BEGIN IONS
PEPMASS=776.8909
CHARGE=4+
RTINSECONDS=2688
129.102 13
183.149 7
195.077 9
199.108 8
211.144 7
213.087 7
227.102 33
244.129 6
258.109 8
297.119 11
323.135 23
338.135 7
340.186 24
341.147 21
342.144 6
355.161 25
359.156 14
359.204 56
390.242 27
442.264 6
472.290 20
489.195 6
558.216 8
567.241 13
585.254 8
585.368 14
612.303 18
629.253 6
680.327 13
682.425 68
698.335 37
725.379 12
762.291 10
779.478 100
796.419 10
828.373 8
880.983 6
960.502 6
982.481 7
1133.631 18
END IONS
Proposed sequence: ETQPEIGSSQESADAALKEPEQPPLIPSR 0.90
Elemental formula: C132H214N36O50
Share of listed intensity explained: 76%
Bond coverage: 10 of 28
Observed mass: 3103.534 Da
Order taken from the database: E1-Q3, P4-E5, G7-A13, D14-E19, P20-Q22, P27-R29
Fragment ions: int. PL-CO 183.149, int. PE-CO 199.108, int. PL 211.144, b2-H2O 213.087, int. PE 227.102, int. QE 258.109, int. PEI 340.186, b3-H2O 341.147, int. QPE 355.161, b3 359.156, y3 359.204, y7^2+ 390.242, int. ALKE 442.264, y4 472.290, b5-H2O 567.241, b5 585.254, y5 585.368, b6-H2O 680.327, y6 682.425, b6 698.335, y7 779.478, y16^2+ 880.983, y10 1133.631

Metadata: This sample is of Homo sapiens origin. enzyme=trypsin. The method of fragmentation was HCD.